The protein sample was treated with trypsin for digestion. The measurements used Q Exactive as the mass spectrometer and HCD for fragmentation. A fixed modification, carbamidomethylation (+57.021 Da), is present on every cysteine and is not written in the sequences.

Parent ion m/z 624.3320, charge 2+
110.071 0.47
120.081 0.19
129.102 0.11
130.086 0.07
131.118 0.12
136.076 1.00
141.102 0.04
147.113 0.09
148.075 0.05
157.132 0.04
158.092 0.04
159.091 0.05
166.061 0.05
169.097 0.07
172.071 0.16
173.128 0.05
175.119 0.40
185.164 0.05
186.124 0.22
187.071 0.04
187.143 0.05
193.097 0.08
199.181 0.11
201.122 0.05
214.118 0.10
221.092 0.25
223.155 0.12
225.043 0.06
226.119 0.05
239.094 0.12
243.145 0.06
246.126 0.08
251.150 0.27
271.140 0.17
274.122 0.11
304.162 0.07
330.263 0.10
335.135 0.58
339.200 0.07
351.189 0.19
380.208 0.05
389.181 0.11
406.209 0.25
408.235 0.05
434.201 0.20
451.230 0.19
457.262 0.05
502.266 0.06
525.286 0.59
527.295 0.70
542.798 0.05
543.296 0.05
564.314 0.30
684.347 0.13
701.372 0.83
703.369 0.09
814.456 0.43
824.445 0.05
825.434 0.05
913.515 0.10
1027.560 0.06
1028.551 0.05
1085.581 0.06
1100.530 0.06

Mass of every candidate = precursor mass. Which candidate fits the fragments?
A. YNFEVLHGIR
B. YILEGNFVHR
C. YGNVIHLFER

C: YGNVIHLFER.

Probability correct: 0.99
Fragment assignments:
immonium H: 110.07
immonium F: 120.08
immonium Y: 136.08
y(1)-NH3: 158.09
internal GN: 172.07
y(1): 175.12
internal NV-CO: 186.12
a(2): 193.10
internal NV: 214.12
b(2): 221.09
internal IH-CO: 223.16
internal IH: 251.15
internal GNV: 271.14
y(2): 304.16
b(3): 335.14
y(5)++: 351.19
a(4): 406.21
b(4): 434.20
y(3): 451.23
y(7)++: 457.26
y(9)++: 542.80
y(9)++ M+1: 543.30
y(4): 564.31
b(6): 684.35
y(5): 701.37
y(6): 814.46
y(7): 913.52
y(8): 1027.56